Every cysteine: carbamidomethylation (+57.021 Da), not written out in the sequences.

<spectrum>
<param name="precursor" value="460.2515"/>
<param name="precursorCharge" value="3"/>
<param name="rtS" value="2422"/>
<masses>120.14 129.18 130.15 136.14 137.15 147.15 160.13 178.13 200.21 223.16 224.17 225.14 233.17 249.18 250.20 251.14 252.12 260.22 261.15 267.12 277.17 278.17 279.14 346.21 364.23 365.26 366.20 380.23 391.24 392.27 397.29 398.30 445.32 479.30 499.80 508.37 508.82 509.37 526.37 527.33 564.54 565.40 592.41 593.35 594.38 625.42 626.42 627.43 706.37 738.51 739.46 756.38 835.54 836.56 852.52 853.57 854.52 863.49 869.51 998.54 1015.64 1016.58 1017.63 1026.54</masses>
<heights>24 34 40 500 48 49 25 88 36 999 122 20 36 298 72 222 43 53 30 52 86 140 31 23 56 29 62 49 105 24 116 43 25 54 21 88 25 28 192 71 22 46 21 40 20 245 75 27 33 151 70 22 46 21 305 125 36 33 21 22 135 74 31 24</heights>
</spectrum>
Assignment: SYIYNLVEHLK [very strong, 99%]
Modifications: none | Calculated mass: 1377.7293 Da | Matched intensity: 63% | Bond coverage: 9 of 10 | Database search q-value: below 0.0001 | Taxon: Nitrosopumilus maritimus | Order not fixed by the main ion series: S1-Y2
Peak annotations:
223.16 → a2
136.14 → Imm-Y
852.52 → y7
625.42 → y5
251.14 → b2
526.37 → y4
738.51 → y6
1015.64 → y8
397.29 → y3
508.37 → y8++ or y4-H2O
626.42 → y5 M+1
1016.58 → y8 M+1
739.46 → y6 M+1
364.23 → b3
260.22 → y2
380.23 → y3-NH3
147.15 → y1
398.30 → y3 M+1
130.15 → y1-NH3
233.17 → b2-H2O
129.18 → y1-H2O
346.21 → b3-H2O
998.54 → y8-NH3

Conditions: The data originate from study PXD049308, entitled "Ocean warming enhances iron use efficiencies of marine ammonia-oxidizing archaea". Sample from Nitrosopumilus maritimus SCM1. Sample details: strain: SCM1; material: whole cells; medium: trace metal clean medium with 1 mM ammonia. Cleaved with trypsin. Spectra from Orbitrap Fusion. Fragments were measured at unit resolution, so match them within 0.5 m/z.